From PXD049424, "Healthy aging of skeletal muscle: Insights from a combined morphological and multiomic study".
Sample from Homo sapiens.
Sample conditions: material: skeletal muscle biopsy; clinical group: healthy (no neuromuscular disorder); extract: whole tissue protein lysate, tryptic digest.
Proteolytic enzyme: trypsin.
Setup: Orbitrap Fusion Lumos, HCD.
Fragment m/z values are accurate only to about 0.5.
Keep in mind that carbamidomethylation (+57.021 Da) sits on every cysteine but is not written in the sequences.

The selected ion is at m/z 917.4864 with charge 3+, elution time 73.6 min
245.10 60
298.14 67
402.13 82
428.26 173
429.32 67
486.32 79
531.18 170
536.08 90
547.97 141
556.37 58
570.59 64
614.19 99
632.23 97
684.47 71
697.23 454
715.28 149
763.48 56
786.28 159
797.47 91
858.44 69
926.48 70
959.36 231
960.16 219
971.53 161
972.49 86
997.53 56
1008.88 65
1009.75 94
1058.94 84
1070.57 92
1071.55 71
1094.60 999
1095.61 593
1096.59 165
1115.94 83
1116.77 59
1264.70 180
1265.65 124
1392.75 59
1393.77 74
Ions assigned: 428.26: y4; 556.37: y5 +Q; 684.47: y6 +Q; 797.47: y7 +L; 926.48: y8 +E; 997.53: y9 +A; 1094.60: y10 +P; 547.97: y10^2; 1264.70: y12 +GL; 1393.77: y13 +Q[Deamidated]; 697.23: y13^2; 858.44: b8; 971.53: b9 +L; 486.32: b9^2; 1070.57: b10 +V; 536.08: b10^2; 763.48: b15-H2O^2; 429.32: y4 13C; 972.49: b9 13C; 1071.55: b10 13C; 1095.61: y10 13C; 1265.65: y12 13C
Candidate sequences:
1. QLHTAYSGLVSSLQ[Deamidated]GLPAELQQPVGR (prob. 0.40)
2. Q[Deamidated]LHTAYSGLVSSLQGLPAELQQPVGR (prob. 0.30)
3. QLHTAYSGLVSSLQGLPAELQQPVGR as its M+1 isotope (prob. 0.10)